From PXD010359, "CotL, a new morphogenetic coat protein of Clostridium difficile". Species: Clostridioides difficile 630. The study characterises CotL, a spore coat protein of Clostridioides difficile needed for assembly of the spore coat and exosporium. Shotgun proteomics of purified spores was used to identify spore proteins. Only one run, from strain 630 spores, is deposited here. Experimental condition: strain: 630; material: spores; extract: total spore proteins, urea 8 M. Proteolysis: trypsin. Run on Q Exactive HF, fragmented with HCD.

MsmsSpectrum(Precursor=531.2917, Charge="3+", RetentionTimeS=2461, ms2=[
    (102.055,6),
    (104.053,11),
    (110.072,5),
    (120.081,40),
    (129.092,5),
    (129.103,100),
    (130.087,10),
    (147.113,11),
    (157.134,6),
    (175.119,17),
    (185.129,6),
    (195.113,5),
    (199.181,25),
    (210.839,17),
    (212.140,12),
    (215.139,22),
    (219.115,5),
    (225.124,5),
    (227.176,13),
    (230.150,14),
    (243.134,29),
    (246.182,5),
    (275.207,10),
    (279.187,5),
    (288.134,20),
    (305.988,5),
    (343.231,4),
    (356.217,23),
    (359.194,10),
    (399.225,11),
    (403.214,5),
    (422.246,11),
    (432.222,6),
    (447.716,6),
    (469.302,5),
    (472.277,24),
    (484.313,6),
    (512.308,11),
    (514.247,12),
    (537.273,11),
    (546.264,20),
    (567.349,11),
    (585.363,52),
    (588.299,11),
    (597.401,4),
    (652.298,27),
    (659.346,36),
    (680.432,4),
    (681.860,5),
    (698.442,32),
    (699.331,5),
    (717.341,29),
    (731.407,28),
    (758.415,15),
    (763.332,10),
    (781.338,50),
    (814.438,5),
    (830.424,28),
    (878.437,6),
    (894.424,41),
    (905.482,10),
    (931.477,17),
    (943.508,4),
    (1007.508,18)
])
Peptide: TKELIILEDDM[Oxidation]KK
Confidence: 99%
Modifications: oxidation on M11; Mass error: -0.4 ppm; Protein: Ferredoxin--NADP(+) reductase subunit alpha (CD630_15360, Q18C55); Protein positions: 143-155; Taxon: Clostridioides difficile; Measured neutral mass: 1590.853 Da
Peak identities:
129.103 y1-H2O
585.363 b5
781.338 y6
894.424 y7
698.442 b6
243.134 internal EL
717.341 y6-CH4SO
830.424 y7-CH4SO
652.298 y5
199.181 internal LI-CO
472.277 b4
356.217 internal ELI
215.139 internal EL-CO
1007.508 y8
230.150 b2
227.176 internal LI
212.140 b2-H2O
422.246 y3
147.113 y1
588.299 y5-CH4SO
104.053 imm M
537.273 y4
567.349 b5-H2O
275.207 y2
359.194 b3
763.332 y6-H2O
130.087 y1-NH3
484.313 internal KELI
447.716 y7 2+
102.055 imm E
681.860 y11 2+
469.302 internal ELII
225.124 internal EL-H2O
680.432 b6-H2O
943.508 y8-CH4SO
Apparently also in the isolation window: GTFVINGAER (2+, m/z 532.28): y1 175.119, y4 432.222, y5 546.264, y6 659.346, y7 758.415, y8 905.482